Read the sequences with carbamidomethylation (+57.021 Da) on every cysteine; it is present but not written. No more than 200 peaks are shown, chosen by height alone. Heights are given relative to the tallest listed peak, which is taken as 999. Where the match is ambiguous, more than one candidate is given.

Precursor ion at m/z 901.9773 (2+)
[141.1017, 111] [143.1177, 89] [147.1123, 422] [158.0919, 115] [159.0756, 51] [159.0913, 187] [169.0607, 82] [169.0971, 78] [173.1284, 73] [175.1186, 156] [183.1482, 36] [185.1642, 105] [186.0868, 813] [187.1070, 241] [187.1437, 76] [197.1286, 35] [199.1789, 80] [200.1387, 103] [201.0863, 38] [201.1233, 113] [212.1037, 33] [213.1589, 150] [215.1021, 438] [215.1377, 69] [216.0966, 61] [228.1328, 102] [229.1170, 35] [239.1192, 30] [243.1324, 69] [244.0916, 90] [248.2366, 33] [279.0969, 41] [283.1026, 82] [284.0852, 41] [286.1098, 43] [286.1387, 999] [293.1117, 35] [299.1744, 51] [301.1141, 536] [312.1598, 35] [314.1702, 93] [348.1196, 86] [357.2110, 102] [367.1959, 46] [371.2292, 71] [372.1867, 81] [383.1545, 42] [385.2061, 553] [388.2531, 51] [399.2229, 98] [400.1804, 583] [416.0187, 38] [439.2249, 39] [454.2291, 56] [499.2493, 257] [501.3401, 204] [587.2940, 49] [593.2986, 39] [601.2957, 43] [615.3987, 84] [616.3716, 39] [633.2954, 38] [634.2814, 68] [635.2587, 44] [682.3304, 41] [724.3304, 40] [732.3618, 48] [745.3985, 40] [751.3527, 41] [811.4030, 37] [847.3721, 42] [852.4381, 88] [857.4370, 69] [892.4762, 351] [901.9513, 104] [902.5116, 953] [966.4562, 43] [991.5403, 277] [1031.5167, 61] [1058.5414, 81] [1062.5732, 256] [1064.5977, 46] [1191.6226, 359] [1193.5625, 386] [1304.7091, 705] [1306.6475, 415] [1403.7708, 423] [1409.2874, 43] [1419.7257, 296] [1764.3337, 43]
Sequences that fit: {"NADVVIEAVFEDLQLK": "99%"}
Chemical formula: C81H131N19O27
Calculated monoisotopic mass: 1801.9462 Da
Mass error: -3.4 ppm
Intensity explained: 63%
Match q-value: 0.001
From protein: Trifunctional enzyme subunit alpha, mitochondrial (ech-1.2, Q9GYT0)
Protein's organism: Caenorhabditis elegans
Observed mass: 1801.940 Da
Stretches of unproven order: N1-A2, Q14-L15
Identified fragments:
147.1123  y1
158.0919  a2
169.0607  b2-NH3
185.1642  internal VI-CO
186.0868  b2
187.1070  internal DV-CO
201.0863  internal EA
201.1233  internal DL-CO
213.1589  internal VI
215.1021  internal DV
215.1377  internal IE-CO
229.1170  internal DL
243.1324  internal IE
283.1026  b3-H2O
284.0852  b3-NH3
286.1387  internal ADV
301.1141  b3
314.1702  internal DVV
371.2292  y3-NH3
372.1867  a4
383.1545  b4-NH3
385.2061  internal ADVV
388.2531  y3
400.1804  b4
499.2493  b5
501.3401  y4
616.3716  y5
745.3985  y6
892.4762  y7
991.5403  y8
1058.5414  b10
1062.5732  y9
1191.6226  y10
1304.7091  y11
1403.7708  y12

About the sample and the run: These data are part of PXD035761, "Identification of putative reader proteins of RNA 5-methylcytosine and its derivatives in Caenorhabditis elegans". The sample analysed here came from Caenorhabditis elegans. The sample: material: whole worm lysate, RNA bait pulldown; time: gravid adult; medium: NGM plates with E. coli HB101. Proteins were proteolysed with trypsin. What were the spectra measured on? Q Exactive. Fragment m/z values are singly charged equivalents where a charge could be assigned, and as recorded otherwise.